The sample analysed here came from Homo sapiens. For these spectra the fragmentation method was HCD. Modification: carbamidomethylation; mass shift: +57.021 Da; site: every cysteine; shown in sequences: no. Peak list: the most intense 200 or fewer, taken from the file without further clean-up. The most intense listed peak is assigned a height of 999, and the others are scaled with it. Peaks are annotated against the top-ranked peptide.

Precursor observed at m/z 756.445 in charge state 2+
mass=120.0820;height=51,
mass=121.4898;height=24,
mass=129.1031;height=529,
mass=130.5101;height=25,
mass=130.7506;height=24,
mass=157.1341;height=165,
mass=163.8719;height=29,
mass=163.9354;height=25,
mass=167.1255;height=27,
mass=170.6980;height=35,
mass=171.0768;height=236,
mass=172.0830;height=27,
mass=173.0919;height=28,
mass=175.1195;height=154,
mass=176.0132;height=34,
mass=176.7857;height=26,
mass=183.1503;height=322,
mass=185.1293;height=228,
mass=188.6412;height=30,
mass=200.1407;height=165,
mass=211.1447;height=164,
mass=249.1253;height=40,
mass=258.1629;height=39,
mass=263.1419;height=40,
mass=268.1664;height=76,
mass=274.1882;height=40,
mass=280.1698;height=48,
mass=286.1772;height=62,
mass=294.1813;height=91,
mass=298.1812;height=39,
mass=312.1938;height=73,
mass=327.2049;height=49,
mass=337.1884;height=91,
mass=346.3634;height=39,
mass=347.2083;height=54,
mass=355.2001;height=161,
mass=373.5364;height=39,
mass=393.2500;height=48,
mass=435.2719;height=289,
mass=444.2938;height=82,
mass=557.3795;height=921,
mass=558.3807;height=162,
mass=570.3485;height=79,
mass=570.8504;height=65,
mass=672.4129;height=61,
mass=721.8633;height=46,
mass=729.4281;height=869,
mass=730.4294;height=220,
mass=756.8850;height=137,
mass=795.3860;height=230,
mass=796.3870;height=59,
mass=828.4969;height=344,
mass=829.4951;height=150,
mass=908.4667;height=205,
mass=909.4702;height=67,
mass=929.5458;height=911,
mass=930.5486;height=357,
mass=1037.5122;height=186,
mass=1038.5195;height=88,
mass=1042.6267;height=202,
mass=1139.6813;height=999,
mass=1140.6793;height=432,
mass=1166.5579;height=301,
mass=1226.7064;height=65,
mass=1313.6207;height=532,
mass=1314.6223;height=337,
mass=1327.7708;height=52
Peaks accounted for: 175.12 [y1]; 274.19 [y2]; 444.29 [y4]; 557.38 [y5]; 672.41 [y6]; 729.43 [y7]; 828.50 [y8]; 929.55 [y9]; 1042.63 [y10]; 1139.68 [y11]; 570.35 [y11++]; 1226.71 [y12]; 1327.77 [y13]; 185.13 [b2]; 286.18 [b3]; 268.17 [b3-H2O]; 355.20 [b4-H2O]; 157.13 [a2]; 173.09 [int. AT]; 183.15 [int. PI-CO]; 211.14 [int. PI]; 294.18 [int. PIT-H2O]; 312.19 [int. PIT]; 558.38 [y5 13C]; 570.85 [y11++ 13C]; 730.43 [y7 13C]; 829.50 [y8 13C]; 930.55 [y9 13C]; 1140.68 [y11 13C]
Top hit: LATSPITVGDLGIVR [firm]
Bond coverage: 12 of 14 | Source protein: Probable splicing factor YJU2B (YJU2B, P13994) | Organism: Homo sapiens | Measured neutral mass: 1510.875 Da